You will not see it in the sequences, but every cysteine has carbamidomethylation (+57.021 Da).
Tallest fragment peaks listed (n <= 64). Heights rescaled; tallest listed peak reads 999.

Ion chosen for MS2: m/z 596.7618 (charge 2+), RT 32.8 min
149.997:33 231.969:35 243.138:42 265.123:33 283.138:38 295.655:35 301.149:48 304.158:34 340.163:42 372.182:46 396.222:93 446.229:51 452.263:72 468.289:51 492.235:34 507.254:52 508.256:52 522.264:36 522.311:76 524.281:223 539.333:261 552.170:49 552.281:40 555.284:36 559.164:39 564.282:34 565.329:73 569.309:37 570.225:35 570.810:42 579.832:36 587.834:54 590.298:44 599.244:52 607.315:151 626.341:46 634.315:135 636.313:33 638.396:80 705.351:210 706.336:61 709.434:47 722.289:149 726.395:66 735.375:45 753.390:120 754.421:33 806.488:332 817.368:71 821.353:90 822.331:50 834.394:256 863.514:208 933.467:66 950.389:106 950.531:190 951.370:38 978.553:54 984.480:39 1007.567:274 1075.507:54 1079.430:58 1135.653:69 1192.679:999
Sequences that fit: {"IEEVDDESEK": "fairly confident, 90%"}
Modifications: none | Chemical formula: C48H77N11O24 | Error: -4.4 ppm | Cleavages seen: 5 of 9 | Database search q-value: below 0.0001 | Source protein: Heat shock protein 90 homolog (swo1, P41887) | Residues: 238-247 | Protein's organism: Schizosaccharomyces pombe | Measured neutral mass: 1191.509 Da | Stretches of unproven order: E7-K10
Annotation: 243.138 -> b2; 372.182 -> b3; 492.235 -> y4; 722.289 -> y6; 821.353 -> y7; 950.389 -> y8; 1079.430 -> y9

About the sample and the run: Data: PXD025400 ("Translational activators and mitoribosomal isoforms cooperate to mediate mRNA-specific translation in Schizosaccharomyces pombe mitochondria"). Source species: Schizosaccharomyces pombe 927. Sample conditions: material: mitochondria; extract: anti-cMyc immunoprecipitate. Proteolysis: trypsin. Acquisition instrument: timsTOF Pro.